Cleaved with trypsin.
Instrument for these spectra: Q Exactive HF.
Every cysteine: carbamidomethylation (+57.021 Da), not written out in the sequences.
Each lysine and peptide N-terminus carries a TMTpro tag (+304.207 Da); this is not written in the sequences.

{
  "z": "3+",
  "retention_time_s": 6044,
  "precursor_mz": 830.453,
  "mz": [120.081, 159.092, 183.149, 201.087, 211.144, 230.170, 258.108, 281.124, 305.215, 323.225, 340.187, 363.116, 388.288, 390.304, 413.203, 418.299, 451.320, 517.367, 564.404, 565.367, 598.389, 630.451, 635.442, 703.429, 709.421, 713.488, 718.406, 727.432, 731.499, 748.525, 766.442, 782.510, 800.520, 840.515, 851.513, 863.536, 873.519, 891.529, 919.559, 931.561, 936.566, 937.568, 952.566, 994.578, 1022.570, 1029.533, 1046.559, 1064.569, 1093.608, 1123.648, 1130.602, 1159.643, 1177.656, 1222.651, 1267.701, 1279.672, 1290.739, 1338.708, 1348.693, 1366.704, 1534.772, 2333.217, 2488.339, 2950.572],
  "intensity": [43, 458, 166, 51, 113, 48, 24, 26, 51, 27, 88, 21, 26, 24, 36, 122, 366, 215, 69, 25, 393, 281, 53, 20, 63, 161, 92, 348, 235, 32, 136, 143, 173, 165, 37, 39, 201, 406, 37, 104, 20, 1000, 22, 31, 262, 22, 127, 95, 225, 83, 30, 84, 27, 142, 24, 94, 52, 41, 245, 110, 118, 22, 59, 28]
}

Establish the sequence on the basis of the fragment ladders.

Since the precursor at m/z 830.453 has charge 3+, its neutral mass is 2488.337 Da.

The y ions, taken from the C-terminus, build up from water plus a proton (19.018):
y1 451.320: +432.302 = K(+304.21)
y2 598.389: +147.069 = F
y3 727.432: +129.043 = E
y4 840.515: +113.083 = L/I
y5 937.568: +97.053 = P
y6 1123.648: +186.080 = W
y8 1267.701: +144.053 = maybe G + S; order not shown
Delta (MH+ - last y): 1221.64 = an unread stretch

The b series is read from the N-terminus and starts from a proton (1.007):
b1 418.299: +417.292 = L/I with the terminal +304.21
b2 517.367: +99.068 = V
b3 630.451: +113.084 = L/I
b4 731.499: +101.048 = T
b5 891.529: +160.030 = C(+57.02)
b6 1022.570: +131.041 = M
b7 1093.608: +71.038 = A
b8 1222.651: +129.043 = E
b9 1279.672: +57.021 = G
b10 1366.704: +87.032 = S

The spectrum matches LVLTCMAEGSWPLEFK, whose calculated mass is 2488.336 Da. The mass differences alone cannot distinguish L from I.

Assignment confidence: 99%
Peak assignments: 120.081 = imm. F; 159.092 = imm. W; 183.149 = internal PL-28; 201.087 = internal AE; 211.144 = internal PL; 258.108 = internal AEG; 305.215 = tag ion; 340.187 = internal PLE; 363.116 = internal CMA; 390.304 = a1; 418.299 = b1; 451.320 = y1; 517.367 = b2; 598.389 = y2; 630.451 = b3; 709.421 = y3-18; 713.488 = b4-18; 727.432 = y3; 731.499 = b4; 840.515 = y4; 863.536 = a5; 873.519 = b5-18; 891.529 = b5; 919.559 = y5-18; 937.568 = y5; 994.578 = a6; 1022.570 = b6; 1093.608 = b7; 1123.648 = y6; 1222.651 = b8; 1267.701 = y8; 1279.672 = b9; 1338.708 = a10; 1348.693 = b10-18; 1366.704 = b10; 1534.772 = b11-18